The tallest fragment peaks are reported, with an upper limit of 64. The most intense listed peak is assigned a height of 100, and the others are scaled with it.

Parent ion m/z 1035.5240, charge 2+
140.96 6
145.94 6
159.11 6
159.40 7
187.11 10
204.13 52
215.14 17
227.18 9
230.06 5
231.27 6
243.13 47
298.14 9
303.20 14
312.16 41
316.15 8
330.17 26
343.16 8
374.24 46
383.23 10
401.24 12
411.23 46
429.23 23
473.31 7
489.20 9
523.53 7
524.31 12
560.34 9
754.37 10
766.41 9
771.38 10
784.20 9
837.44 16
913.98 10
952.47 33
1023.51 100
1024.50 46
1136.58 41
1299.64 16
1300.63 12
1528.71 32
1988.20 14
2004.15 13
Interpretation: LESVLNDYIADYNSVAVGK (confidence 0.99)
Elemental formula: C92H144N22O32
Error: +0.8 ppm
Matched intensity: 78%
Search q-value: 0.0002
Protein: Dynein heavy chain at 16F (Dhc16F, Q9VWZ3)
Protein's organism: Drosophila melanogaster
Residues whose order the peaks leave open: L1-E2, N6-D7, Y12-N13, G18-K19
Ion assignments:
140.96 6 unassigned
145.94 6 unassigned
159.11 6 unassigned
159.40 7 unassigned
187.11 10 y2-NH3
204.13 52 y2
215.14 17 a2
227.18 9 unassigned
230.06 5 unassigned
231.27 6 unassigned
243.13 47 b2
298.14 9 internal ESV-H2O
303.20 14 y3
312.16 41 b3-H2O
316.15 8 internal ESV
330.17 26 b3
343.16 8 internal LND
374.24 46 y4
383.23 10 unassigned
401.24 12 a4
411.23 46 b4-H2O
429.23 23 b4
473.31 7 y5
489.20 9 unassigned
523.53 7 unassigned
524.31 12 b5-H2O
560.34 9 y6
754.37 10 b7-NH3
766.41 9 unassigned
771.38 10 b7
784.20 9 unassigned
837.44 16 y8
913.98 10 unassigned
952.47 33 y9
1023.51 100 y10
1024.50 46 unassigned
1136.58 41 y11
1299.64 16 y12
1300.63 12 unassigned
1528.71 32 y14
1988.20 14 unassigned
2004.15 13 unassigned

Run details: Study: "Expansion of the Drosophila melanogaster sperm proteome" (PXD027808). Sample species: Drosophila melanogaster. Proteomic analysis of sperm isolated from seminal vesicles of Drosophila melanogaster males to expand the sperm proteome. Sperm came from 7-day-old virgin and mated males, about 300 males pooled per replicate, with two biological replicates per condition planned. Experimental condition: strain: w1118; material: sperm from seminal vesicles; time: 7 days old; medium: cornmeal medium. The peptides result from digestion with trypsin. The mass spectrometer was Q Exactive.